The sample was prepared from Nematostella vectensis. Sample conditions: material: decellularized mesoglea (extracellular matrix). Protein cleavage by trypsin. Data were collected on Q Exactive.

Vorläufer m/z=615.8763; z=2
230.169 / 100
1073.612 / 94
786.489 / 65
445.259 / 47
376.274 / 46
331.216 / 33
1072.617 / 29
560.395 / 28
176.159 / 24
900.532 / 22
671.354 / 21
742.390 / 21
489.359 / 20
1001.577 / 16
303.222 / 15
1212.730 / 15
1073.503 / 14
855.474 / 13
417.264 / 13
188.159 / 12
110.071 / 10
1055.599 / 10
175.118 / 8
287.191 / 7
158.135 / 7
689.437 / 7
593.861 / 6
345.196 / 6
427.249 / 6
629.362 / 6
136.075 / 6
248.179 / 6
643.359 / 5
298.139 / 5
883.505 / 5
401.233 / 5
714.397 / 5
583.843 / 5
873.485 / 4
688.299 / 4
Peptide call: [TMT6plex]-TNPEALK[TMT6plex] - 99%
Mass error: -0.4 ppm | Matched intensity: 62% | Bonds covered: 6 of 6 | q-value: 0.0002 | Protein: phosphoenolpyruvate carboxykinase (GTP) (NEMVEDRAFT_v1g103590, A7S418) | Position in protein: 339-345 | Organism: Nematostella vectensis | Measured neutral mass: 1229.738 Da
Identified fragments: 230.169 = whole tag; 786.489 = y5; 445.259 = b2; 376.274 = y1; 331.216 = b1; 560.395 = y3; 900.532 = y6; 671.354 = b4; 742.390 = b5; 489.359 = y2; 303.222 = a1; 855.474 = b6; 417.264 = a2; 689.437 = y4; 427.249 = b2-18; 643.359 = a4; 298.139 = PEA internal; 883.505 = y6-17; 714.397 = a5